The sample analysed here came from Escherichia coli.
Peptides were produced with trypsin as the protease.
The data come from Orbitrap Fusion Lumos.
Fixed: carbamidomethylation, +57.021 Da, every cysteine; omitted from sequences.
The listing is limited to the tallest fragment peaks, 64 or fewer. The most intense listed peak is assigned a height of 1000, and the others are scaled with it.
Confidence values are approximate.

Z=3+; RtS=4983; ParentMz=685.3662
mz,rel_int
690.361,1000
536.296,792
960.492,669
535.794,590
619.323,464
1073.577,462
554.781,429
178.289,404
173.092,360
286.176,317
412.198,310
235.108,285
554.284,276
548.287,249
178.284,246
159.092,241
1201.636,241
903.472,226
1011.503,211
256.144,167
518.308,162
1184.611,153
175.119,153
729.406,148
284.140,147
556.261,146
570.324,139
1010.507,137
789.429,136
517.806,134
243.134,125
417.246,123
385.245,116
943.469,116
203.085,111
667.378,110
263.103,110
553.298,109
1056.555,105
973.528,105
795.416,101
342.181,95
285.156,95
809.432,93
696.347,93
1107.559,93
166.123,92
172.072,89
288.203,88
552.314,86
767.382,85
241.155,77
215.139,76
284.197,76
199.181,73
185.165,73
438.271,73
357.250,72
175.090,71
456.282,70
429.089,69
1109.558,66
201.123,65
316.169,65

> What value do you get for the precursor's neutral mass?
M = (m/z − 1.00728) × 3 = 2053.077 Da.

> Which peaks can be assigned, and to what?
y1 +R (175.119), y3 +LE (417.246), y4 +M (548.287), y5 +A (619.323), y6 +A (690.361), y7 +V (789.429), y8 +N (903.472), y9 +G (960.492), y10 +L (1073.577), y11 +Q (1201.636), b2 +TA (173.092), b3 +L (286.176), b4 +V (385.245), b5 +A (456.282), b6 +N (570.324), b7 +P (667.378), y9-NH3 (943.469), y10-NH3 (1056.555), y11-NH3 (1184.611), b5-H2O (438.271), b6-H2O (552.314), b6-NH3 (553.298), a4 (357.250), internal GN (172.072), internal AM-CO (175.090), internal AM (203.085), internal LE-CO (215.139), internal LE (243.134), internal PW-CO (256.144), internal PW (284.140), internal ALV (284.197), internal VAN (285.156), internal AML (316.169), internal PWQ (412.198), internal PWQLGN (696.347), immonium W (159.092)

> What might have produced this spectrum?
{"TALVANPWQLGNVAAMLER": "high"}

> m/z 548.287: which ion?
m/z 548.287, ion y4, the last 4 residues (MLER), charge 1+.

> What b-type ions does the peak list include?
b2, b3, b4, b5, b6 and b7.